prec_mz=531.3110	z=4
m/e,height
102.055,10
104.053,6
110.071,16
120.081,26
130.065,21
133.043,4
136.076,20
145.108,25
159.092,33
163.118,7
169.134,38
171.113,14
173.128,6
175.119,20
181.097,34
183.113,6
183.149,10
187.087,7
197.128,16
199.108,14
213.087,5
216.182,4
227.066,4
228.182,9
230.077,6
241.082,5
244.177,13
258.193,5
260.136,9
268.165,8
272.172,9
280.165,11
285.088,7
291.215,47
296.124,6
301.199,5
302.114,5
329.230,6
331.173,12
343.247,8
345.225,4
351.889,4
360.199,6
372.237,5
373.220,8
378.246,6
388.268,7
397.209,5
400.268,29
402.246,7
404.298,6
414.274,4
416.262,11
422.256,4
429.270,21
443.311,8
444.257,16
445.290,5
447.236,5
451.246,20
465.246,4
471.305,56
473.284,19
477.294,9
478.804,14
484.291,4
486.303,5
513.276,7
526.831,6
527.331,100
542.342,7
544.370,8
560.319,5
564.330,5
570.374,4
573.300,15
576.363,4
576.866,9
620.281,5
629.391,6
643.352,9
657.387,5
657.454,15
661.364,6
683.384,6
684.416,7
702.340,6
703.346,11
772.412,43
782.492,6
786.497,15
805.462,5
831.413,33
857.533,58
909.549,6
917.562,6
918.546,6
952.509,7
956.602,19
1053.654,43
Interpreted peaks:
ion	m/z
y8^2	527.331
y6	857.533
b4	471.305
y8	1053.654
b6	772.412
int(VP-CO)	169.134
int(PT-H2O)	181.097
immonium W	159.092
b3	400.268
whole tag	145.108
y6^2	429.270
y1	175.119
y7	956.602
int(VP)	197.128
y4	657.454
y5	786.497
int(PT)	199.108
y7^2	478.804
int(VA)	171.113
b1	244.177
immonium E	102.055
y9^2	576.866
y2	272.172
int(PVA)	268.165
b2	343.247
y3	544.370
a4	443.311
b8-H2O	952.509
a5	629.391
int(PVAEIK[iTRAQ4plex])	782.492
y4^2	329.230
int(PVAE)	397.209
int(WD)	302.114
b5	657.387
int(DP)	213.087
a1	216.182
y8^3	351.889
Possible sequences:
1) [iTRAQ4plex]-VVGAWDPTVPVAEIK[iTRAQ4plex]PR | high, 99%
Modifications: an iTRAQ 4-plex tag on the N-terminus and an iTRAQ 4-plex tag on K15; Explained intensity: 56%; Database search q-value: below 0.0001; Protein's organism: Mus musculus; Observed mass: 2121.215 Da

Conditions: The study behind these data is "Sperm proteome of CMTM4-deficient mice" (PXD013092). Organism: Mus musculus. Sample conditions: material: sperm; itraq mix: Cmtm4 knockout and wild type. Proteins were proteolysed with trypsin. What were the spectra measured on? Q Exactive.